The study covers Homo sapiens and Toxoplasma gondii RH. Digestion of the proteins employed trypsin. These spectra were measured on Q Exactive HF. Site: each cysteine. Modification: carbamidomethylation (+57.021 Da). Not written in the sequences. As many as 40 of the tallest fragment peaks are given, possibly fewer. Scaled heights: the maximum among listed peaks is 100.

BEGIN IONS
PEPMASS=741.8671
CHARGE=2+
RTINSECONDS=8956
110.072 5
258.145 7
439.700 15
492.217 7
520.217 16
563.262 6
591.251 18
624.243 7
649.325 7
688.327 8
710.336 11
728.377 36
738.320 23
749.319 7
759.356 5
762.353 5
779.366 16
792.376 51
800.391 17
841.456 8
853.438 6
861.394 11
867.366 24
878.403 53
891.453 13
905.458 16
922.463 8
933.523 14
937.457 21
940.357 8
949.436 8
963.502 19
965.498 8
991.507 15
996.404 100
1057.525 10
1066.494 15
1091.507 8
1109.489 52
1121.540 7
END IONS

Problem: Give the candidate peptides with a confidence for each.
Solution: (-17.03)-QGVDHAFEELVQK
Estimated confidence: firm
Also possible: none found

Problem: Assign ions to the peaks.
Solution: 996.40 -> b9, 1109.49 -> b10, 728.38 -> y6-NH3, 867.37 -> b8, 738.32 -> b7, 591.25 -> b6, 520.22 -> b5, 649.33 -> y11-NH3²⁺, 492.22 -> a5, 258.15 -> y2-NH3, 110.07 -> imm(H)

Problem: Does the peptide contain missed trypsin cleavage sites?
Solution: It has none.

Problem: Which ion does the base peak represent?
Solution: The signal at m/z 996.404 corresponds to b9, namely the first 9 residues (QGVDHAFEE), charge 1+.

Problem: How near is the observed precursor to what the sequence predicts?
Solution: Calculated m/z: 741.8648; error: +3.1 ppm.